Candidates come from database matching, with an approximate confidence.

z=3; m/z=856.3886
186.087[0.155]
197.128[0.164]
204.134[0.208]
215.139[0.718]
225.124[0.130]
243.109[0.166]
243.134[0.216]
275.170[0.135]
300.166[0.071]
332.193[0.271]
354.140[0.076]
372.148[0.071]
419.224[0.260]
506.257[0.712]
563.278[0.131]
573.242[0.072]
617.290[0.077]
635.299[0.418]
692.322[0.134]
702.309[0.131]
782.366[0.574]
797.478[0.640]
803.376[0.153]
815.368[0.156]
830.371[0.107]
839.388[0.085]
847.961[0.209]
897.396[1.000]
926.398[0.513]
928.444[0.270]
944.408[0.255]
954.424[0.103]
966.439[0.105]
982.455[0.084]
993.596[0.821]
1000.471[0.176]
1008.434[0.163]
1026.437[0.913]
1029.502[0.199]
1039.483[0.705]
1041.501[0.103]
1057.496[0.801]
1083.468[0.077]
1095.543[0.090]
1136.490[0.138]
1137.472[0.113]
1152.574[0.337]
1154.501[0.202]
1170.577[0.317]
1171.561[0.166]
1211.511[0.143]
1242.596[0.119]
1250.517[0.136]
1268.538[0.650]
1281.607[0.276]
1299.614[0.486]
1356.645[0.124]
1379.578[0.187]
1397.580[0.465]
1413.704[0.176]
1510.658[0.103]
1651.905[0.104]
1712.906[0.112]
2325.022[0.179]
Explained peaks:
mz,ion
186.09,internal GQ
204.13,y2
215.14,a2
225.12,b2-H2O
243.11,internal GGQ
243.13,b2
275.17,y3
332.19,y4
372.15,internal EGGQ
419.22,y5
506.26,y6
573.24,internal TYH(cam)N
617.29,y7-H2O
635.30,y7
782.37,y8
803.38,y16-H2O^2+
830.37,b6
897.40,y9
926.40,b7-H2O
944.41,b7
966.44,y18^2+
1008.43,y10-H2O
1026.44,y10
1029.50,a8
1039.48,b8-H2O
1057.50,b8
1136.49,y11-H2O
1137.47,y11-NH3
1152.57,b9-H2O
1154.50,y11
1170.58,b9
1211.51,y12
1250.52,y13-H2O
1268.54,y13
1281.61,b10-H2O
1299.61,b10
1356.65,b11
1379.58,y14-H2O
1397.58,y14
1510.66,y15
2325.02,y21
Peptide candidates:
1. EIETYH(cam)NLLEGGQEDFESSGAGK: 0.80
2. EIE(cam)TYHNLLEGGQEDFESSGAGK: 0.05
Protein: Keratin, type I cytoskeletal 9 (KRT9, P35527)
Position in protein: 450-472
Species: Homo sapiens
Neutral mass: 2566.144 Da

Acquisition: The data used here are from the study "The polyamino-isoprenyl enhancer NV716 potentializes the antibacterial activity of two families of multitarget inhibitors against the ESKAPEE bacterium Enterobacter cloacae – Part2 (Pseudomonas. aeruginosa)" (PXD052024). Sample species: Pseudomonas aeruginosa BWHPSA046. The sample: strain: PAO1; material: total cell lysate; extract: streptavidin enrichment of desthiobiotin-clicked proteins. The proteins had been digested by trypsin. Instrument: Q Exactive Plus. These are deconvoluted peaks, so an ion of higher charge, the precursor included, can appear at its 1+ m/z.